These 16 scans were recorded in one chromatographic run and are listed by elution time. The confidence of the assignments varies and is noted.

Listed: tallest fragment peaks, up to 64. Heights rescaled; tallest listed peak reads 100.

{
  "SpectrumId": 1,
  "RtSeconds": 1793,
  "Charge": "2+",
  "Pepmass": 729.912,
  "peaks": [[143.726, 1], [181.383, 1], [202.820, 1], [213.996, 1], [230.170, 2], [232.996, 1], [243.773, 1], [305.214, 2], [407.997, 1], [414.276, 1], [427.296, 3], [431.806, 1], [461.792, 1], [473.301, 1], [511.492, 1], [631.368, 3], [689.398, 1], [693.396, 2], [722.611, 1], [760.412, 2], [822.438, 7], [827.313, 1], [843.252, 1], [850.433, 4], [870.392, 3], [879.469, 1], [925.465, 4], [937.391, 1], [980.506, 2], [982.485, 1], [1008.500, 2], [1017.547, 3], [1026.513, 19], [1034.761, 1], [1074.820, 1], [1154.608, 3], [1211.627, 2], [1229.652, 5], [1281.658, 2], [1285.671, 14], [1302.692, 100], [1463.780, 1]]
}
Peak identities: whole tag at 305.214, a1 at 414.276, y4 at 760.412, a5 at 822.438, b5 at 850.433, a7 at 980.506, b7 at 1008.500, y7 at 1017.547
Potential peptides:
1. (+304.21)-HAVSEGTK(+304.21) plus a sodium ion in place of a proton (+21.982 Da), site not determined 0.40

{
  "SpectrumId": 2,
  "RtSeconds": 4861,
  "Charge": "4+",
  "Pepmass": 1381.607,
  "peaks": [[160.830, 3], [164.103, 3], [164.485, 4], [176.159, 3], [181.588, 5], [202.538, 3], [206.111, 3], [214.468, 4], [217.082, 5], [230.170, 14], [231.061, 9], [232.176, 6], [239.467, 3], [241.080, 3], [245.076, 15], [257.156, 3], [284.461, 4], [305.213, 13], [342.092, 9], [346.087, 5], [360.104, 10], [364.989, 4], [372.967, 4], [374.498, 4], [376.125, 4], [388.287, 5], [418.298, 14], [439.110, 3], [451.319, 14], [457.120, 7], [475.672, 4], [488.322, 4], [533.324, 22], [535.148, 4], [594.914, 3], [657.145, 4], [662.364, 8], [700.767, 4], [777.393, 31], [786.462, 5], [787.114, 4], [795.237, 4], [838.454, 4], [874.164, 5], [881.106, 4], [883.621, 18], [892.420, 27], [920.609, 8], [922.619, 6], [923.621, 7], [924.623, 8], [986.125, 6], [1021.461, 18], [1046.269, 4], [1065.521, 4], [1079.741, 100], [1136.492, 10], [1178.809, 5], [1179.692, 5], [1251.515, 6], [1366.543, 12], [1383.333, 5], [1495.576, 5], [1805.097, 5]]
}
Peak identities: internal-DE-28 at 217.082, internal-DD at 231.061, internal-DE at 245.076, whole tag at 305.213, internal-DED-18 at 342.092, internal-DDD at 346.087, internal-DED at 360.104, b1 at 418.298, y1 at 451.319, b2 at 533.324, b3 at 662.364, b4 at 777.393, y12^3 at 786.462, y2 at 883.621, b5 at 892.420, b6 at 1021.461, y4 at 1079.741, b7 at 1136.492, y5 at 1178.809, b8 at 1251.515, b9 at 1366.543, b10 at 1495.576
Potential peptides:
1. (+304.21)-LDEDDEDDDEDDEDDEDDDDDDFDEEETEEK(+304.21)VPVK(+304.21)K(+304.21) picked at isotope +1 0.90
Formula: C202[13C]28H345N43[15N]8O104; Share of listed intensity explained: 65%; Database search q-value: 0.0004; Protein match: Nucleophosmin (Npm1, Q61937); Order not fixed by the main ion series: D11-D24, E25-K31, P33-V34

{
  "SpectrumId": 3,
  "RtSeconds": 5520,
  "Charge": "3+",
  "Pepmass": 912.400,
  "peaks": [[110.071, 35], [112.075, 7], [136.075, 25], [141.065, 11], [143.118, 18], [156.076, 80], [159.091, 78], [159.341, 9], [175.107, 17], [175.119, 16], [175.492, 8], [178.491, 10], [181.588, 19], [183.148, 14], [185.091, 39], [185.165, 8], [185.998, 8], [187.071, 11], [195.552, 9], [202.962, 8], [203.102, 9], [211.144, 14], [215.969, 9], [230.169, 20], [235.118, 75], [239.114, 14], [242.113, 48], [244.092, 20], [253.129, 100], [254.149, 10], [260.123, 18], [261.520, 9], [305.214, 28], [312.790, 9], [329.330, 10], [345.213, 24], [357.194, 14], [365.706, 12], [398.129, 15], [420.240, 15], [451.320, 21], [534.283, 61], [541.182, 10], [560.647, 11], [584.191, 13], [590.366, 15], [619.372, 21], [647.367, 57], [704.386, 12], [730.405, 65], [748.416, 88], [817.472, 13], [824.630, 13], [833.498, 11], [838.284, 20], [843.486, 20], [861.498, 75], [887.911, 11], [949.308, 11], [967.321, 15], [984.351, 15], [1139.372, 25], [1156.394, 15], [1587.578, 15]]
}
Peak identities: imm. W at 159.091, internal-GEG at 244.092, whole tag at 305.214, y4 at 398.129, b1 at 420.240, b2 at 534.283, y6 at 584.191, a3 at 619.372, b3 at 647.367, b4-18 at 730.405, b4 at 748.416, a5 at 833.498, y9-17 at 838.284, b5-18 at 843.486, b5 at 861.498, y10-17 at 967.321, y10 at 984.351, y12-17 at 1139.372, y12 at 1156.394
Potential peptides:
1. (+304.21)-DNLTLWTSDTQGDEAEAGEGGEN with a sodium ion in place of a proton (+21.982 Da); the site is not settled 0.40

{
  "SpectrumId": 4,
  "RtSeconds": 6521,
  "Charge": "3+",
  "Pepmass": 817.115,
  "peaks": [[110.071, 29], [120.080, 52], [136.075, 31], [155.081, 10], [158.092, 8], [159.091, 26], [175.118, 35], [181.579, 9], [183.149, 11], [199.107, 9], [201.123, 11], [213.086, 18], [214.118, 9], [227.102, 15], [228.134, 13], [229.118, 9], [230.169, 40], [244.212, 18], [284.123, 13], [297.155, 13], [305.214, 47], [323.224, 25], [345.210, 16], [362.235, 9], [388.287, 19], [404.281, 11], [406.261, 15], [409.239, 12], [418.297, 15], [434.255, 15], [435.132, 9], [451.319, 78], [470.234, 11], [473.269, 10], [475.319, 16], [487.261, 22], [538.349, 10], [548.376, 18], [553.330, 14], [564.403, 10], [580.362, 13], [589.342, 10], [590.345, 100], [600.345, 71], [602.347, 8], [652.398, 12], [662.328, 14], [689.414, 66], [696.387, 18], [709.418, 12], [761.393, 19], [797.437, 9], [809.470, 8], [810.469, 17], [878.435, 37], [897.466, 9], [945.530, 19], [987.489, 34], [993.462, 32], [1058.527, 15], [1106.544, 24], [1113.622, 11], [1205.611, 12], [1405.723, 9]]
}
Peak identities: imm. Y at 136.075, y1-17 at 158.092, y1 at 175.118, whole tag at 305.214, b1 at 362.235, y4-17 at 470.234, b2 at 475.319, y4 at 487.261, b3 at 590.345, y5 at 600.345, b4 at 689.414, y7 at 878.435, b6 at 945.530, y8 at 993.462, y9 at 1106.544, b8-18 at 1113.622, y10 at 1205.611, y12 at 1405.723
Potential peptides:
1. (+304.21)-GIDVQQVSLVIN(+0.98)YDLPTNR 0.99
Formula: C102[13C]7H178N26[15N]2O35; Share of listed intensity explained: 42%; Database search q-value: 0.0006; Order not fixed by the main ion series: S8-L9, Y13-D14, P16-N18

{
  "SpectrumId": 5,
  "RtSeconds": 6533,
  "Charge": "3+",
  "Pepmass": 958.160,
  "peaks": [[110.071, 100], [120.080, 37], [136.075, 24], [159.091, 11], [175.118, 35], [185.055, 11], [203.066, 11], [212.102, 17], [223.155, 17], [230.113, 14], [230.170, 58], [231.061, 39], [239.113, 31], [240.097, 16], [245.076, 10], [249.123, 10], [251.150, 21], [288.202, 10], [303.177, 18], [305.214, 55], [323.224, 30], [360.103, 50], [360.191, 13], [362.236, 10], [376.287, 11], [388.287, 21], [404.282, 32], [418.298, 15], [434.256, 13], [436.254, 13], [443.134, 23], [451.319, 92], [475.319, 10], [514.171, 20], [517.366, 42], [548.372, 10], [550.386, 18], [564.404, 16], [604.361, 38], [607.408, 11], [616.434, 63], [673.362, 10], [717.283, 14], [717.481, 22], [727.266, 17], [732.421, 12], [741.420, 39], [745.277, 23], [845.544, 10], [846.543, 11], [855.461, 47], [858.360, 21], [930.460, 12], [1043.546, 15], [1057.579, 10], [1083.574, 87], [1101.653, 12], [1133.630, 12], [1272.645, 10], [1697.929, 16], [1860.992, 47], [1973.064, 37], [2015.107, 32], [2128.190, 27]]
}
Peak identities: imm. H at 110.071, imm. F at 120.080, imm. Y at 136.075, a2 at 203.066, b2 at 231.061, whole tag at 305.214, b3 at 360.103, y1 at 451.319, y2 at 550.386, a6 at 717.283, b6-18 at 727.266, b6 at 745.277, b7 at 858.360, y6 at 1057.579, y14 at 2015.107, y15 at 2128.190
Potential peptides:
1. DDEFTHLYTLIVRPDNTYEVK(+304.21) 0.90
Formula: C124[13C]7H199N29[15N]2O41; Share of listed intensity explained: 35%; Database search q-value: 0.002; Protein match: Calreticulin (Calr, P14211); Order not fixed by the main ion series: F4-H6, Y8-D15, N16-E19

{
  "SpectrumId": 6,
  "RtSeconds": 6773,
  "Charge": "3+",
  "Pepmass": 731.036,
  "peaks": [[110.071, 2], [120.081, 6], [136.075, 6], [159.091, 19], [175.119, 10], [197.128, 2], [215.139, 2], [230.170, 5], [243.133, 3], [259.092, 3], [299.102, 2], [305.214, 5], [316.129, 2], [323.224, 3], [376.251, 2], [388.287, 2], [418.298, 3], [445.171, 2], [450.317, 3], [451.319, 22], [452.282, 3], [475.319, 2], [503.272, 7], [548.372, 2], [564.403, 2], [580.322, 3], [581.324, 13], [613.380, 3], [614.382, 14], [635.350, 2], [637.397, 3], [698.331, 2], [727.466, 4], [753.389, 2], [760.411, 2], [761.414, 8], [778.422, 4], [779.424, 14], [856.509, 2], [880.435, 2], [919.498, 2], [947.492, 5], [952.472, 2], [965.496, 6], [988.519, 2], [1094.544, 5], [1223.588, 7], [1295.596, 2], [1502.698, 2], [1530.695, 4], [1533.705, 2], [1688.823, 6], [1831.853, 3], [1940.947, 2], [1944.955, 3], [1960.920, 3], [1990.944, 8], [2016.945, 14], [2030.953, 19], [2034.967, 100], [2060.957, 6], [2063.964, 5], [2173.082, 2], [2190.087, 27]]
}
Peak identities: imm. W at 159.091, y1 at 175.119, whole tag at 305.214, b1 at 376.251, b2 at 475.319, y4 at 503.272, b3 at 635.350, y12-17 at 1295.596, b13 at 1688.823
Potential peptides:
1. (+304.21)-AVC(+57.02)MLSNTTAIAEAWAR with a sodium ion in place of a proton (+21.982 Da); the site is not settled 0.40

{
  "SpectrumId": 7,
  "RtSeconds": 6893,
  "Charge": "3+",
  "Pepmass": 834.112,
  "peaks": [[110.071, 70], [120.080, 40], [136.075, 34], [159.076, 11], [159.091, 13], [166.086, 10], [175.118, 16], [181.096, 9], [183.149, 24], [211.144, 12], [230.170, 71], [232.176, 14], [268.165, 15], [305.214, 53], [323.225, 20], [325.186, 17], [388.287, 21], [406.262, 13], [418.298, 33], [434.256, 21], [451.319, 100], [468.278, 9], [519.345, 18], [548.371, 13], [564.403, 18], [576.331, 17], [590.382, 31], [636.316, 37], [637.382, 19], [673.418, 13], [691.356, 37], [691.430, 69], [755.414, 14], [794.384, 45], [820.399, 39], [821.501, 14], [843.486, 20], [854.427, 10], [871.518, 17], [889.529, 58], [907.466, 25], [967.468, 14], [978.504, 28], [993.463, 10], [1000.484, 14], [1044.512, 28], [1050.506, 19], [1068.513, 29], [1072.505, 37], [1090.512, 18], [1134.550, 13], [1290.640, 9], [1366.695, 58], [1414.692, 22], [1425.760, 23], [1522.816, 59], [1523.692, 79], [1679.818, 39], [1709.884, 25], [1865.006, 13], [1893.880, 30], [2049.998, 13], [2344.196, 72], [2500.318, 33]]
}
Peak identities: imm. W at 159.091, whole tag at 305.214, a1 at 406.262, b1 at 434.256, y1 at 451.319, b3 at 636.316, y3 at 637.382, b5 at 794.384, y5 at 821.501, b6 at 907.466, b7 at 978.504, y10 at 1425.760, y11 at 1522.816, b13 at 1679.818, y15 at 1865.006, b17 at 2049.998, prec at 2500.318
Potential peptides:
1. (+304.21)-ESDTGLAPPALWDLAADK(+304.21) plus a sodium ion in place of a proton (+21.982 Da), site not determined 0.90
Protein match: 26S proteasome regulatory subunit 7 (Psmc2, P46471)

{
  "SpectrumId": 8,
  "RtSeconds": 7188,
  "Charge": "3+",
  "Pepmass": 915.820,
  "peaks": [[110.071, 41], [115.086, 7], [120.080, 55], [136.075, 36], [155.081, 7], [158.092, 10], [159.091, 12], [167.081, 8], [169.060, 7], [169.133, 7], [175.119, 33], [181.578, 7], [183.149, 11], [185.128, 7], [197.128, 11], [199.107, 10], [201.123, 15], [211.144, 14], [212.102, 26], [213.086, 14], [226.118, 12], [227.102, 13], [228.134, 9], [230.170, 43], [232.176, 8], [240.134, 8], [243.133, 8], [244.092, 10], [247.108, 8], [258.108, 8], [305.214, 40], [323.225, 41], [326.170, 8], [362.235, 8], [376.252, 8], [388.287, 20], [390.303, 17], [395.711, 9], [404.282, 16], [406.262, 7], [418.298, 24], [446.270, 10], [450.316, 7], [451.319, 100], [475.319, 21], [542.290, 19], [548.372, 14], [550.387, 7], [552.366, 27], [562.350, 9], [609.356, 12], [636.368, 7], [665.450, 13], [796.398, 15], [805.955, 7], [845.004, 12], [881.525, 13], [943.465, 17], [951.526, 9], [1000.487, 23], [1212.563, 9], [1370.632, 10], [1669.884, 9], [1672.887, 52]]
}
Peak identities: imm. F at 120.080, imm. W at 159.091, whole tag at 305.214, a1 at 390.303, b1 at 418.298, y1 at 451.319, y2 at 552.366, b2 at 636.368, y3 at 665.450, b3 at 796.398, y5 at 881.525, b4 at 943.465, b5 at 1000.487, b7 at 1212.563, b9 at 1370.632
Potential peptides:
1. (+304.21)-IW(+31.99)C(+57.02)FGPDGTGPNILTDITK(+304.21) 0.90
Formula: C111[13C]14H195N25[15N]4O37S; Share of listed intensity explained: 35%; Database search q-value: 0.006; Protein match: Elongation factor 2 (Eef2, P58252); Order not fixed by the main ion series: P6-D7, G8-T9, G10-L14, T15-D16

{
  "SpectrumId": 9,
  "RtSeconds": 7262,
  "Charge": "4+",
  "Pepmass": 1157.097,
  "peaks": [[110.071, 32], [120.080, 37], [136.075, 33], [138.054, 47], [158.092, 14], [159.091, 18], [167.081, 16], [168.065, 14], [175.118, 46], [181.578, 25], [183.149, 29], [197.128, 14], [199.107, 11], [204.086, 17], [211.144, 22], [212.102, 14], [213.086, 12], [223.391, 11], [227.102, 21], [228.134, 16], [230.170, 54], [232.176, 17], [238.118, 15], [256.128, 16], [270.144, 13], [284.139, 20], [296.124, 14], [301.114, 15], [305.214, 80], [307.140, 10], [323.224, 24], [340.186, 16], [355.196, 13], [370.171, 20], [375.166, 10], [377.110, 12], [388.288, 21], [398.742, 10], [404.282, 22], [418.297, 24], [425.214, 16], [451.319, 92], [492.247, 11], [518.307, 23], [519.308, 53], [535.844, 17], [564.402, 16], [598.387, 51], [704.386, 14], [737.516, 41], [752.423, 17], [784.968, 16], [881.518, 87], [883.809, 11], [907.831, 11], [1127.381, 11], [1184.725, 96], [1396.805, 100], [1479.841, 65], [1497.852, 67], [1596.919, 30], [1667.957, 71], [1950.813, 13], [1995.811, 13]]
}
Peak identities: imm. F at 120.080, imm. Y at 136.075, imm. W at 159.091, internal-PI-28 at 183.149, internal-VP at 197.128, internal-EP-28 at 199.107, internal-PI at 211.144, internal-NP at 212.102, internal-PD at 213.086, internal-EP at 227.102, internal-PSA-18 at 238.118, internal-PSA at 256.128, internal-PW at 284.139, whole tag at 305.214, internal-LEP at 340.186, internal-PISG at 355.196, internal-PSAN at 370.171, internal-YNP at 375.166, internal-DNM(+15.99) at 377.110, y1 at 451.319, b4^2 at 535.844, y2 at 598.387, b1 at 737.516, y4 at 881.518, b5 at 1184.725, b7 at 1396.805, b8-18 at 1479.841, b8 at 1497.852, b9 at 1596.919, b10 at 1667.957
Potential peptides:
1. (+304.21)-K(+304.21)IGYNPDTVAFVPISGWN(+0.98)GDNM(+15.99)LEPSANMPWFK(+304.21) 0.65
2. (+304.21)-K(+304.21)IGYNPDTVAFVPISGWNGDN(+0.98)M(+15.99)LEPSANMPWFK(+304.21) 0.15
3. (+304.21)-K(+304.21)IGYNPDTVAFVPISGWNGDNM(+15.99)LEPSAN(+0.98)MPWFK(+304.21) 0.05
Protein match: Elongation factor 1-alpha 1 (Eef1a1, P10126)

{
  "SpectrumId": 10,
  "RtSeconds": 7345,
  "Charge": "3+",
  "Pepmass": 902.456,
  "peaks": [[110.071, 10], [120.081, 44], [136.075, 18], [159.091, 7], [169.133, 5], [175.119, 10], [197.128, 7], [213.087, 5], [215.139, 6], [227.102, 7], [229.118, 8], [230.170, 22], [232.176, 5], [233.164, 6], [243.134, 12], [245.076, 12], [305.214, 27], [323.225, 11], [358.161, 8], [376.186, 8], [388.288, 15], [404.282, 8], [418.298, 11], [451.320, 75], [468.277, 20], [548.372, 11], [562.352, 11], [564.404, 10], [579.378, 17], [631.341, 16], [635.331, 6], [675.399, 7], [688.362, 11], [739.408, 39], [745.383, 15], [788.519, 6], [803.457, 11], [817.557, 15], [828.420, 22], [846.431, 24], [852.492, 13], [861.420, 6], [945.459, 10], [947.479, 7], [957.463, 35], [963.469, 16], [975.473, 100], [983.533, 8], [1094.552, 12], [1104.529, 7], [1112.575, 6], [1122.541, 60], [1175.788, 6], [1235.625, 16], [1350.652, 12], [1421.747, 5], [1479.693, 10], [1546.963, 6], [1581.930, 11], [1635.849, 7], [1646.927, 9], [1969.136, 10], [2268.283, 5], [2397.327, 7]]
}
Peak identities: imm. F at 120.081, imm. Y at 136.075, internal-EL-28 at 215.139, internal-ID at 229.118, internal-EL at 243.134, internal-DE at 245.076, whole tag at 305.214, internal-IDE at 358.161, internal-FID at 376.186, y1 at 451.320, b1 at 468.277, y2-17 at 562.352, y2 at 579.378, b2 at 631.341, b3 at 688.362, y3 at 739.408, b4 at 745.383, b5-18 at 828.420, b5 at 846.431, y4 at 852.492, a6 at 947.479, b6-18 at 957.463, b6 at 975.473, y5 at 983.533, a7 at 1094.552, b7-18 at 1104.529, y6 at 1112.575, b7 at 1122.541, b8 at 1235.625, b9 at 1350.652, b10 at 1479.693
Potential peptides:
1. (+304.21)-YYGGTEFIDELEMLC(+57.02)QK(+304.21) picked at isotope +1 0.99
Formula: C109[13C]14H188N22[15N]4O37S2; Share of listed intensity explained: 70%; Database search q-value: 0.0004; Protein match: Serine hydroxymethyltransferase, cytosolic (Shmt1, P50431); Order not fixed by the main ion series: none

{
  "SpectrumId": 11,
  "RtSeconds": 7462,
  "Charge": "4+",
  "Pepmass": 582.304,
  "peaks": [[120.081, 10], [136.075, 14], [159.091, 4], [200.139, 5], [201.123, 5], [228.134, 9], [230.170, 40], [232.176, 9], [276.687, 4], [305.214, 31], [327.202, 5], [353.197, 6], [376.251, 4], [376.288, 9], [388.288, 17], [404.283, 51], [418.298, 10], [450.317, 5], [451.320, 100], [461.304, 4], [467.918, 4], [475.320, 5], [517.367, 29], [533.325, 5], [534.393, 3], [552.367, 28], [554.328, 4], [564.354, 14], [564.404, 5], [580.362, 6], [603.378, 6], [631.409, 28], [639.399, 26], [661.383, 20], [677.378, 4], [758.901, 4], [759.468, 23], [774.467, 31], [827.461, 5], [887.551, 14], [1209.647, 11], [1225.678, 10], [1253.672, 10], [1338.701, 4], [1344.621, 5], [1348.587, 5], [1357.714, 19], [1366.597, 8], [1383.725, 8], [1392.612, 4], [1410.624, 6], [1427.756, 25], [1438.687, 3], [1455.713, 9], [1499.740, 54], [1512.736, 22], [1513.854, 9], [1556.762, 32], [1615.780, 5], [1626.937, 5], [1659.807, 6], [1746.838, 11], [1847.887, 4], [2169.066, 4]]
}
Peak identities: internal-IN-28 at 200.139, internal-IN at 228.134, y2^2 at 276.687, whole tag at 305.214, a1 at 376.288, b1 at 404.283, y1 at 451.320, b2 at 517.367, y2 at 552.367, b3 at 631.409, y3 at 639.399, b4 at 759.468, y5 at 827.461, a8 at 1225.678, b8 at 1253.672, b10 at 1499.740, b11 at 1556.762
Potential peptides:
1. (+304.21)-VINQILTEMDGMSTK(+304.21) + a calcium ion in place of two protons (+37.947 Da) (site open) 0.90
Protein match: Transitional endoplasmic reticulum ATPase (Vcp, Q01853)

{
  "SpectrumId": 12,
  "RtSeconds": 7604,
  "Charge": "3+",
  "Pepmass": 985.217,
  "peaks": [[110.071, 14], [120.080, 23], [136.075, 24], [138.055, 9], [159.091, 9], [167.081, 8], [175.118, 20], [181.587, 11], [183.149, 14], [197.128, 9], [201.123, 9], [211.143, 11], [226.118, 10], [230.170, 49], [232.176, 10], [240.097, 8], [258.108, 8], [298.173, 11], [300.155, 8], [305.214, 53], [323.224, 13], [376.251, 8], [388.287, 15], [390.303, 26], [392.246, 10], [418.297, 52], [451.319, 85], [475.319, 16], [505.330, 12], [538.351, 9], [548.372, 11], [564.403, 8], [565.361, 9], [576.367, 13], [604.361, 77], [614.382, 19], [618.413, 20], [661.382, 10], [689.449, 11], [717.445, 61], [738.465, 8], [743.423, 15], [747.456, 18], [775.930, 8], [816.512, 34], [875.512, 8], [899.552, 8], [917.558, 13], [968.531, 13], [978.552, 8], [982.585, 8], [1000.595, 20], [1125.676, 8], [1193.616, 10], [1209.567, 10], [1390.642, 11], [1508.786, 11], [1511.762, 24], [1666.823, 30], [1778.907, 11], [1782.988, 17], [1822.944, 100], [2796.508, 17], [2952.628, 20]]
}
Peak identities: imm. F at 120.080, imm. Y at 136.075, internal-IP-28 at 183.149, internal-VT at 201.123, internal-IP at 211.143, internal-GEI at 300.155, whole tag at 305.214, a1 at 390.303, b1 at 418.297, y1 at 451.319, b2 at 475.319, a3 at 576.367, b3 at 604.361, y2 at 614.382, a4 at 689.449, b4 at 717.445, y3 at 743.423, b5 at 816.512, b6-18 at 899.552, b6 at 917.558, b7-18 at 1000.595, y10 at 1511.762, y13 at 1822.944
Potential peptides:
1. (+304.21)-LGEIVTTIPTIGFNVETVEYK(+304.21) + a sodium ion in place of a proton (+21.982 Da) (site open) 0.90

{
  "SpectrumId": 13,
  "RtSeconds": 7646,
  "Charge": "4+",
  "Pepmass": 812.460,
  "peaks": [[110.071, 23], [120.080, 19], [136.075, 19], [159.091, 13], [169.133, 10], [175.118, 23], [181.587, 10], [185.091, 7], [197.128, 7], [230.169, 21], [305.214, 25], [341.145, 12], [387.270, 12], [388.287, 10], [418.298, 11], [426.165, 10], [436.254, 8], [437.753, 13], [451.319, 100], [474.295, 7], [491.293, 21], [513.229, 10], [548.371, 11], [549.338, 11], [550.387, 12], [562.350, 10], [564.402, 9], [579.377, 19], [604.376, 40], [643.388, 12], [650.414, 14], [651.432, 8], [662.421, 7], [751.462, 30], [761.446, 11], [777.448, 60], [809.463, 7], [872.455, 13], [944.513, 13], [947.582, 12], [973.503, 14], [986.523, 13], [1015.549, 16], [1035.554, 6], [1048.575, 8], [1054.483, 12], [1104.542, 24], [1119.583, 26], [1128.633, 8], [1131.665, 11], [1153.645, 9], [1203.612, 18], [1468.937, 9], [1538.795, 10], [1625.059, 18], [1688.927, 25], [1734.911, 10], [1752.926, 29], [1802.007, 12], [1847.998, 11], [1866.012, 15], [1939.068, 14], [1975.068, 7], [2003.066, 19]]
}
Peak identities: nothing assigned
Potential peptides: no confident match

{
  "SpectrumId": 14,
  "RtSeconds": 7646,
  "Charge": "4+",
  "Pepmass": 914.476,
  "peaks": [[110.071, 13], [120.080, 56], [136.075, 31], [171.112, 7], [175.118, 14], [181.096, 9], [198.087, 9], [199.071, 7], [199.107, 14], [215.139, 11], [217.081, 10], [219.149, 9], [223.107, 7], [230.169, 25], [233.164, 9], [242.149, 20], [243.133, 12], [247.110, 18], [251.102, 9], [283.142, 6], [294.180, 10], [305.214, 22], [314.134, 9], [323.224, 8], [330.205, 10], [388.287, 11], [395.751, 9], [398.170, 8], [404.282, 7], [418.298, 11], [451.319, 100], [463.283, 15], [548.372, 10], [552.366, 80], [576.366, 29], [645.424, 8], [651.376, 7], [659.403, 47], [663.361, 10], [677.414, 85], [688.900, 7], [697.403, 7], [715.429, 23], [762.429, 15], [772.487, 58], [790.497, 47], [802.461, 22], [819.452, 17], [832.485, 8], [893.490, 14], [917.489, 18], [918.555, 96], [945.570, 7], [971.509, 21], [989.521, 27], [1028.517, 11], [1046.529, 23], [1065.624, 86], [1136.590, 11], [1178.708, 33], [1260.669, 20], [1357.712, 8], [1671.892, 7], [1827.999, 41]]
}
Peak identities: imm. F at 120.080, imm. Y at 136.075, internal-PT-28 at 171.112, internal-PT-18 at 181.096, internal-TD-18 at 199.071, internal-PT at 199.107, internal-LT at 215.139, internal-TD at 217.081, internal-SY-28 at 223.107, internal-IQ at 242.149, internal-IE at 243.133, internal-SY at 251.102, whole tag at 305.214, internal-DPT at 314.134, internal-SYF at 398.170, y1 at 451.319, b2 at 463.283, a3 at 548.372, y2 at 552.366, b3 at 576.366, b4-18 at 659.403, b4 at 677.414, y3 at 715.429, b5-18 at 772.487, b5 at 790.497, y4 at 802.461, y5 at 917.489, b6 at 918.555, y6-18 at 1028.517, y6 at 1046.529, b7 at 1065.624, b8 at 1178.708, y8 at 1260.669, y9 at 1357.712
Potential peptides:
1. (+304.21)-SALTIQFIQSYFVTDYDPTIEDSYTK(+304.21) picked at isotope +1 0.99
Formula: C156[13C]14H255N31[15N]4O53; Share of listed intensity explained: 74%; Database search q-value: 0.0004; Protein match: Ras-related protein R-Ras2 (Rras2, P62071); Order not fixed by the main ion series: S1-A2, Q9-D17, T19-I20

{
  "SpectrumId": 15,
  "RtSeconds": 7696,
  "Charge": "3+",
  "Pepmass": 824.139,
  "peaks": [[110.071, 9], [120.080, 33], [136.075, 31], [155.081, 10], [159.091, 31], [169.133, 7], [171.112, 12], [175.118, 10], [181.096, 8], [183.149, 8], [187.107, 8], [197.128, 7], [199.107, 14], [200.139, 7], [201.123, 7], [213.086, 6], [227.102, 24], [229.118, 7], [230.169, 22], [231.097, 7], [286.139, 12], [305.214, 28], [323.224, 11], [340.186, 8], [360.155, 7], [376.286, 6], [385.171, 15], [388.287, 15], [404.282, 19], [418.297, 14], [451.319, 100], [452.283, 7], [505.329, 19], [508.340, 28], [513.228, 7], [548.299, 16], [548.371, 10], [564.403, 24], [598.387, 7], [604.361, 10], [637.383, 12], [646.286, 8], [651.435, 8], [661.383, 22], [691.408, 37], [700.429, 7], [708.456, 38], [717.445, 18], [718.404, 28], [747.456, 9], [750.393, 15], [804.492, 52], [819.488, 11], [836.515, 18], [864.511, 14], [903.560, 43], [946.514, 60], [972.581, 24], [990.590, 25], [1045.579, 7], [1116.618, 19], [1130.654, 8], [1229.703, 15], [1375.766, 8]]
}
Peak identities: imm. W at 159.091, internal-VS at 187.107, internal-SI at 201.123, internal-TE-18 at 213.086, internal-TE at 231.097, whole tag at 305.214, a1 at 376.286, b1 at 404.282, y1 at 451.319, b2 at 505.329, y2 at 564.403, y3 at 651.435, b3 at 691.408, y4 at 708.456, b4 at 804.492, y5-17 at 819.488, y5 at 836.515, b5 at 903.560, b6-18 at 972.581, b6 at 990.590
Potential peptides:
1. (+304.21)-VTWLVSWTENIQGSIK(+304.21) picked at isotope +1 0.99
Formula: C102[13C]14H183N23[15N]4O31; Share of listed intensity explained: 45%; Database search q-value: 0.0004; Protein match: DNA topoisomerase 1 (Top1, Q04750); Order not fixed by the main ion series: W7-I11

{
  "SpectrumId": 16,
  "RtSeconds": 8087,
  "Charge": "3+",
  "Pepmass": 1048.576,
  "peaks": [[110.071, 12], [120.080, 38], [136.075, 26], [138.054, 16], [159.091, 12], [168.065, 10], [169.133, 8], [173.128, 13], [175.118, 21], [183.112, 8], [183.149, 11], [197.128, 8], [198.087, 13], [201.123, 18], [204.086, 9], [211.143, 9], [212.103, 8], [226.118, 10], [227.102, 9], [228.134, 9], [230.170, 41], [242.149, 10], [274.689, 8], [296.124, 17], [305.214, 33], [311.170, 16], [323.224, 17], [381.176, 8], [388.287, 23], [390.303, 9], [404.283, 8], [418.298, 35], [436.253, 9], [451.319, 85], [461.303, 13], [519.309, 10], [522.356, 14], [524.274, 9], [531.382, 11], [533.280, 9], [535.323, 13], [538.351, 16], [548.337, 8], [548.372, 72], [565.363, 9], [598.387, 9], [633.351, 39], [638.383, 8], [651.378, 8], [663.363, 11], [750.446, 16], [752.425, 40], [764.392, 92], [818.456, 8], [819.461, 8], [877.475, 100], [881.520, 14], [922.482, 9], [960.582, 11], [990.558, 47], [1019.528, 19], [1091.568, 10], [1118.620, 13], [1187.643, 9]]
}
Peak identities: imm. F at 120.080, whole tag at 305.214, y3 at 381.176, b1 at 404.283, b2 at 519.309, b3 at 633.351, internal-DK(+304.21)D at 663.363, b4 at 764.392, b5 at 877.475, b6 at 990.558, b7 at 1118.620, b8-18 at 1187.643
Potential peptides:
1. (+304.21)-VDNMIIQSISLLDQLDK(+304.21)DINTF 0.90
Formula: C127[13C]14H233N29[15N]4O44S; Share of listed intensity explained: 33%; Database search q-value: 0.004; Protein match: Nucleolar protein 56 (Nop56, Q9D6Z1); Order not fixed by the main ion series: S8-I19, N20-F22

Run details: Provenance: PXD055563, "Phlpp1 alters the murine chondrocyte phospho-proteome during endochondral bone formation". The sample derives from Mus musculus. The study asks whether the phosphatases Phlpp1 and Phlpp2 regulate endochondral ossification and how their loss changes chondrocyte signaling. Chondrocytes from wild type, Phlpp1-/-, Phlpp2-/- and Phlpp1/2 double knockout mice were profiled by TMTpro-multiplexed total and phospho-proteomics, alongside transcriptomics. Sample conditions: material: chondrocytes; extract: total protein (unenriched); fraction: 02. Digestion was done with trypsin. Measurements were performed with Orbitrap Fusion Lumos as the instrument.